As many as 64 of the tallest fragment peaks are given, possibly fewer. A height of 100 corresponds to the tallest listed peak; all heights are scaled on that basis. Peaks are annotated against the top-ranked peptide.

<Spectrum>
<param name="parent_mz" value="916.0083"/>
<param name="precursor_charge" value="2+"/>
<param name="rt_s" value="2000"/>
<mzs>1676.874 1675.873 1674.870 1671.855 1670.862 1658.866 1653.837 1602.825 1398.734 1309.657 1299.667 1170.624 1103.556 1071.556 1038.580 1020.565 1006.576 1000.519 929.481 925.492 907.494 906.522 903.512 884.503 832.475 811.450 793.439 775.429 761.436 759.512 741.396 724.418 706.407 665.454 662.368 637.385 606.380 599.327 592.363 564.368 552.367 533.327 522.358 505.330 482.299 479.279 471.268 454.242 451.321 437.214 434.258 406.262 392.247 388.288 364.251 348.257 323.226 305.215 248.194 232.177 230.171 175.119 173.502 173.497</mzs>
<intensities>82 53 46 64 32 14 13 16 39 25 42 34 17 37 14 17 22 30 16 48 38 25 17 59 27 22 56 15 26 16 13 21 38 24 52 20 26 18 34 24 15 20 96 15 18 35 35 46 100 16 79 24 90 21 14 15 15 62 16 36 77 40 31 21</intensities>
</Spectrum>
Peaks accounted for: 305.215 [tag ion], 364.251 [a1], 392.247 [b1], 451.321 [y1], 454.242 [y6-H2O^2], 479.279 [b2], 505.330 [y2-NH3], 522.358 [y2], 564.368 [a3], 592.363 [b3], 637.385 [y3], 706.407 [b4], 724.418 [y4], 775.429 [b5-H2O], 793.439 [b5], 811.450 [y5], 906.522 [b6], 907.494 [precursor-NH3^2], 925.492 [y6], 1020.565 [b7], 1038.580 [y7], 1309.657 [b10]
Call: (tmtpro)-SSLNSINSSDAK(tmtpro)
Probability correct: 99%
Other contenders: none
Formula: C64[13C]14H133N17[15N]4O28
Monoisotopic mass: 1829.9980 Da
Error: +2.2 ppm
Cleavages seen: 11 of 11
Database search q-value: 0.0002
Species: Rattus norvegicus
Precursor neutral mass: 1830.002 Da

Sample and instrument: The sample originates from Rattus norvegicus. Conditions of this sample: material: whole brain. The protein sample was treated with trypsin for digestion. Note that the data were acquired on Orbitrap Fusion with HCD fragmentation.